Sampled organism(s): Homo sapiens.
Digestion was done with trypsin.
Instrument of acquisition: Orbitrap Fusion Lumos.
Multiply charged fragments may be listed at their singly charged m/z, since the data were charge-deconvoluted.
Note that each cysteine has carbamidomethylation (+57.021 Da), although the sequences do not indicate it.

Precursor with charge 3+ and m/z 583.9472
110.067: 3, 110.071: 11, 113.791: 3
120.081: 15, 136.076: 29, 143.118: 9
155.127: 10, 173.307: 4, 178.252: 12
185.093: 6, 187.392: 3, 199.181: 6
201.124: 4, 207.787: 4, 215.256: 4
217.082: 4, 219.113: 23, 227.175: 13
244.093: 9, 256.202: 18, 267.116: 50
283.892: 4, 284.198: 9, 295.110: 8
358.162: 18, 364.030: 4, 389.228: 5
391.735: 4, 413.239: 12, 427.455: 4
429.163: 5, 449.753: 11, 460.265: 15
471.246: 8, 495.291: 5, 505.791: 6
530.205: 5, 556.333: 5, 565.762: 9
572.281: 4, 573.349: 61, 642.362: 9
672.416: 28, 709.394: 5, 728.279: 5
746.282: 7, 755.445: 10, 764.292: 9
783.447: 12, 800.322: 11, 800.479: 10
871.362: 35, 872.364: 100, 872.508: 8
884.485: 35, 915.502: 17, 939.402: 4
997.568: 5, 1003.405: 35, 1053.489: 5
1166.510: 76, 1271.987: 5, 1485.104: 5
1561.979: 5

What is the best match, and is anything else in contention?
ETTDTDTADQVIASFK(+8.01)
How sure: firm
Competing matches: none in contention

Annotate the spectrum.
ion	m/z
imm(F)	120.081
y1	155.127
int VIA	284.198
y3	389.228
y7-H2O^2+	391.735
b4-H2O	429.163
y4	460.265
b5-H2O	530.205
y5	573.349
y6	672.416
b7-H2O	746.282
b7	764.292
y7-NH3	783.447
y7	800.479
y8	915.502

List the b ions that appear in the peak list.
b7.